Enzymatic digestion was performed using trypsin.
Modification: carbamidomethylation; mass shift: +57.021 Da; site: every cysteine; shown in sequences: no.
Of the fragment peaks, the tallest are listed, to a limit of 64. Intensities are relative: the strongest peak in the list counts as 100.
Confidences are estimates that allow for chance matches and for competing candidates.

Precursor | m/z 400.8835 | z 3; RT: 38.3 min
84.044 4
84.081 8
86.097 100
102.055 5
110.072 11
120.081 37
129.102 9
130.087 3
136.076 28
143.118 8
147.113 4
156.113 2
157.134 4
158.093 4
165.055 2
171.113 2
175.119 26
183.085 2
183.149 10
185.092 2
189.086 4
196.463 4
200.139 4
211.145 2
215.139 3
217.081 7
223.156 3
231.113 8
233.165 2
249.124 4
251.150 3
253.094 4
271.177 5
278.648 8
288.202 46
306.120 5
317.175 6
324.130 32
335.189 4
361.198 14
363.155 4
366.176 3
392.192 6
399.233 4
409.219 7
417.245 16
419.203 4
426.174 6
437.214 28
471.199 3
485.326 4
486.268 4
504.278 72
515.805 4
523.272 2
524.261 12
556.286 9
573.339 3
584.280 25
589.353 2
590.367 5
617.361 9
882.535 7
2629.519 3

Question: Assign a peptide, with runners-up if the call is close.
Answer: ADHIFISEIR
ID confidence: 0.99
Close rivals: none close

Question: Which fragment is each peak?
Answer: 84.044 -> E-H2O immonium | 86.097 -> L/I immonium | 102.055 -> E immonium | 110.072 -> H immonium | 120.081 -> F immonium | 158.093 -> y1-NH3 | 175.119 -> y1 | 189.086 -> int(SE-CO) | 217.081 -> int(SE) | 223.156 -> int(HI-CO) | 251.150 -> int(HI) | 253.094 -> int(DH) | 271.177 -> y2-NH3 | 288.202 -> y2 | 306.120 -> b3-H2O | 324.130 -> b3 | 366.176 -> int(DHI) | 399.233 -> y3-H2O | 409.219 -> a4 | 417.245 -> y3 | 419.203 -> b4-H2O | 437.214 -> b4 | 486.268 -> y4-H2O | 504.278 -> y4 | 556.286 -> a5 | 584.280 -> b5 | 617.361 -> y5